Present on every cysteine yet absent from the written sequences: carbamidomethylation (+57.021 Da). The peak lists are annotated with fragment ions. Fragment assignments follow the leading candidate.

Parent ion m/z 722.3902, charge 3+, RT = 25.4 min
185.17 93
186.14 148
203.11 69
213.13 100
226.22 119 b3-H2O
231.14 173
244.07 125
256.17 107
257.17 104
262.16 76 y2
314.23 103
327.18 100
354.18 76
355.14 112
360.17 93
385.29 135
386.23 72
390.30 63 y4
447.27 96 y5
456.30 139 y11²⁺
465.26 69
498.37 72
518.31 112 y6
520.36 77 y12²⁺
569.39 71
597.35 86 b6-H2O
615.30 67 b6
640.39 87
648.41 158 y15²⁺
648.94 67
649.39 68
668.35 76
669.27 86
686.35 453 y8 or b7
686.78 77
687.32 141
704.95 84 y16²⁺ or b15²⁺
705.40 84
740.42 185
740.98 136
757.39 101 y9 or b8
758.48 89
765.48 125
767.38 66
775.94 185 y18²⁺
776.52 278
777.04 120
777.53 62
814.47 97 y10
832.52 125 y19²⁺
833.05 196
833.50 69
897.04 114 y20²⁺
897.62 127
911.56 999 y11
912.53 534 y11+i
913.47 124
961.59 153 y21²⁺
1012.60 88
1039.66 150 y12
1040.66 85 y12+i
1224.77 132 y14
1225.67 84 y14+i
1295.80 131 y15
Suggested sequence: AATEELAALAGKKPGAPAAGGADK, probability 0.99
PTMs: none | Chemical formula: C93H157N27O32 | Precursor error: -0.0 ppm | Cleavages seen: 13 of 23 | Protein: glutamate--tRNA ligase (CHLRE_11g467547v5, A8JF35) | Position in protein: 162-185 | Species: Chlamydomonas reinhardtii | Neutral mass: 2164.149 Da | Order taken from the database: A1-T3, A7-L9, G11-K12, G15-A18, G21-A22, D23-K24

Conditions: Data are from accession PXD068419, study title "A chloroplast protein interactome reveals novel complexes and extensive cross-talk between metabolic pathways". The sample comes from Chlamydomonas reinhardtii. Sample details: material: cells; genotype: expressing Venus-3xFLAG-tagged chloroplast protein; treatment: anti-FLAG affinity purification; medium: TP medium, air bubbling, 150 umol photons m-2 s-1 light; extract: FLAG pull-down eluate, in-gel tryptic digest. The enzyme used for digestion was trypsin. Run on Orbitrap Fusion Lumos. Fragments were measured at unit resolution, so match them within 0.5 m/z.